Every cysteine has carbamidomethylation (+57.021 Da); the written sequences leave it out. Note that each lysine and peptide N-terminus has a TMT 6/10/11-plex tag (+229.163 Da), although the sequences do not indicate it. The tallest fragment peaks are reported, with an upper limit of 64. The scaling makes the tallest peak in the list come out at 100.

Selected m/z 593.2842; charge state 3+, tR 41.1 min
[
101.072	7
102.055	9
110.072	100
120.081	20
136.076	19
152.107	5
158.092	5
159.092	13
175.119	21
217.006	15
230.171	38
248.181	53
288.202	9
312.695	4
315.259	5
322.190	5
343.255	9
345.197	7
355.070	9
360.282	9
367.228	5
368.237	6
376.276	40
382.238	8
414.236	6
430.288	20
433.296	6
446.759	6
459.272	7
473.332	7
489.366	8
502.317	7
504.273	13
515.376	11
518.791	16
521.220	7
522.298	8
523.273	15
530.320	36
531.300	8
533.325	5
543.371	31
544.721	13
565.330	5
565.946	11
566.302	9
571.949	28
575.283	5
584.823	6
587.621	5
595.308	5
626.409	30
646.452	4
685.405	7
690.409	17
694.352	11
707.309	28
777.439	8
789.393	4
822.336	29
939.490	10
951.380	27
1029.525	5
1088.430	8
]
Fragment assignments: y1 +R (175.119), y4 +WCW (707.309), y5 +D (822.336), y6 +E (951.380), y7 +H (1088.430), y7^2 (544.721), b1 +I (343.255), b2 +S (430.288), b3 +I (543.371), b4 +M[+15.9949] (690.409), b5^2 +H (414.236), y1-NH3 (158.092), b4-CH4SO (626.409), a1 (315.259), a3 (515.376), prec-CH4SO^3 (571.949), imm E (102.055), imm H (110.072), imm W (159.092), intact tag (230.171)
Proposed peptide: ISIM[+15.9949]HEDWCWR (prob. 99%)
Modifications: oxidation on M4; Molecular formula: C76[13C]4H117N20[15N]O21S2; Monoisotopic mass: 1776.8279 Da; Precursor error: +1.6 ppm; Share of listed intensity explained: 49%; Bond coverage: 8 of 10; Protein: Nodal modulator 1 (Nomo1, D3ZSA9); Location: 549-559; Taxon: Rattus norvegicus; Stretches of unproven order: W8-W10

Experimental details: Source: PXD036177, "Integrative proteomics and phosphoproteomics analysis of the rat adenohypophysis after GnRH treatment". Sample from Rattus norvegicus. Conditions of this sample: material: adenohypophysis; multiplexed conditions: negative control and GnRH (gonadorelin) treated. Digestion was done with trypsin. Note that the data were acquired on Q Exactive HF with HCD fragmentation.